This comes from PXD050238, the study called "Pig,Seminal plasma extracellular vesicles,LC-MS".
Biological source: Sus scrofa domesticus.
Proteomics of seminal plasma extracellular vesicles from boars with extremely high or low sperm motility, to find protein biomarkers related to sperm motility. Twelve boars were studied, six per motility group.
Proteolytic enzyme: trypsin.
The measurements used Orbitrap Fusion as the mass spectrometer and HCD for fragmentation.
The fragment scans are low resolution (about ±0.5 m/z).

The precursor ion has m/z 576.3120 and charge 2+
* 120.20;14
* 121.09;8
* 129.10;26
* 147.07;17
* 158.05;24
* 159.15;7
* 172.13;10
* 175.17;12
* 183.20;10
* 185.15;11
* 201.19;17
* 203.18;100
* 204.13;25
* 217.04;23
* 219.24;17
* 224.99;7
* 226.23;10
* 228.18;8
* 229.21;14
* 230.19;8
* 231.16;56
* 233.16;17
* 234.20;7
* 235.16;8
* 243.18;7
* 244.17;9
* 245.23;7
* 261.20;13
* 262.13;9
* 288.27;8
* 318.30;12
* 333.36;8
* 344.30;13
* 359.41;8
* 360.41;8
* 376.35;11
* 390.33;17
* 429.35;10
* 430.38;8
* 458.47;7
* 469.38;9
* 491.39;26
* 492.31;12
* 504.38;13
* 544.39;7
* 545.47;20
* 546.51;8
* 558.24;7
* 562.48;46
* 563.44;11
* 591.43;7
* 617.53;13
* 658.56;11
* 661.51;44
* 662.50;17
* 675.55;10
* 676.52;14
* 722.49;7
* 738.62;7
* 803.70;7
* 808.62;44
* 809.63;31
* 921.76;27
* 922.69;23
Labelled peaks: 120.20 immonium F, 147.07 y1, 203.18 a2, 231.16 b2, 333.36 y3, 344.30 b3, 390.33 y4, 491.39 y5 or b4, 544.39 y6-H2O, 545.47 y6-NH3, 546.51 y6-NH3 M+1, 562.48 y6, 563.44 y6 M+1, 661.51 y7, 662.50 y7 M+1, 808.62 y8, 921.76 y9
Likeliest peptide: MVIFVATGEGK
Probability correct: 99%
PTMs: none; Theoretical neutral mass: 1150.6056 Da; Precursor mass error: +3.3 ppm; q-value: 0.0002; Protein match: 6-phosphogluconolactonase (PGLS, A0A286ZS31); Organism: Sus scrofa; Observed mass: 1150.609 Da; Order taken from the database: M1-V2, A6-T7, E9-G10